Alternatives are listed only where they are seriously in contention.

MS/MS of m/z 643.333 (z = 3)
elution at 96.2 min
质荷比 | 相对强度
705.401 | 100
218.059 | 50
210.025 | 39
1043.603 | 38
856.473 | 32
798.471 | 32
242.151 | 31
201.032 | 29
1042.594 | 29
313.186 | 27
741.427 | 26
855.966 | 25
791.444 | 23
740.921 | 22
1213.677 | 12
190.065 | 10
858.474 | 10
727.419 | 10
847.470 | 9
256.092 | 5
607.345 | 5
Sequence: GC(+57.02)ETAPVTADKPAQLIEK [very likely]
Share of listed intensity explained: 70%
Bond coverage: 6 of 17
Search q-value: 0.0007
Protein: Transposase (PP_0637, Q877Q0)
Residues: 155-172
Assigned peaks: y(13)²⁺ 705.401 | b(2) 218.059 | y(16)²⁺ 13C 856.473 | y(7) 798.471 | internal QL 242.151 | internal AQL 313.186 | y(14)²⁺ 13C 741.427 | y(16)²⁺ 855.966 | y(15)²⁺ 791.444 | y(14)²⁺ 740.921 | y(11) 1213.677 | a(2) 190.065 | y(11)²⁺ 607.345

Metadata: Source species: Pseudomonas putida KT2440. The proteins had been digested by trypsin. Measured on LTQ Orbitrap XL.